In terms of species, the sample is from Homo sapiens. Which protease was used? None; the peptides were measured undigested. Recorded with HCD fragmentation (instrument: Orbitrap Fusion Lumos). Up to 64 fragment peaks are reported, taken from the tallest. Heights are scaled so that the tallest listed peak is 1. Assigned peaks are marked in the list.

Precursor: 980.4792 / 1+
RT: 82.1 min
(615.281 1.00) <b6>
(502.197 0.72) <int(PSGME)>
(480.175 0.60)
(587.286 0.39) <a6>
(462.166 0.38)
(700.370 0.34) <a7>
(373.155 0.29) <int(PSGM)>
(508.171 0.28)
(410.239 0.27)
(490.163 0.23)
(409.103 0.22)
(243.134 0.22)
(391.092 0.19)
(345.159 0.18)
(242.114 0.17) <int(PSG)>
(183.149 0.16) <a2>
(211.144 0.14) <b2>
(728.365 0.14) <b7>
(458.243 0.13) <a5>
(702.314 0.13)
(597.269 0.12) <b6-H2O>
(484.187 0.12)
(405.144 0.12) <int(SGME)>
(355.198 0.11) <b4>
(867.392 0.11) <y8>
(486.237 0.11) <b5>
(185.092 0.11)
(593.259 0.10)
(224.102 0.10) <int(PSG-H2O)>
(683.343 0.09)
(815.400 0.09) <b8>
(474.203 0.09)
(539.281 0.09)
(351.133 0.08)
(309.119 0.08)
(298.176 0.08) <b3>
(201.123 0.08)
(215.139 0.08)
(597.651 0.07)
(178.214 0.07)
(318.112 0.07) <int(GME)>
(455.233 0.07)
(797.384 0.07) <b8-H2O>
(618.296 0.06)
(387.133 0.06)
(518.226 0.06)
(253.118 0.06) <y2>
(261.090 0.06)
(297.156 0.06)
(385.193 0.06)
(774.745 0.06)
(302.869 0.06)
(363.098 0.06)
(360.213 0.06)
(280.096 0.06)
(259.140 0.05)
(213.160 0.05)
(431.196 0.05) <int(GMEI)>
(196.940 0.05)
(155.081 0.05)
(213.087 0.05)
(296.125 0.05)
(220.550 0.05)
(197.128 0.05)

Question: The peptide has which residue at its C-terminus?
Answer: Phenylalanine (F).

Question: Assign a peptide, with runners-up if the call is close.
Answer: LPSGMEISF
Assignment confidence: firm
Close rivals: none in contention

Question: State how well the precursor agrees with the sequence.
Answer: That is an error of +3.5 ppm, since the calculated m/z is 980.4757.

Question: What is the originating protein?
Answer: Retinoic acid-induced protein 2 (RAI2, Q9Y5P3), residues 378 to 386.

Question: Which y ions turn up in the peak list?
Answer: y2 and y8.

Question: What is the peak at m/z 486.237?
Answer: The signal at m/z 486.237 corresponds to b5, namely the first 5 residues (LPSGM), charge 1+.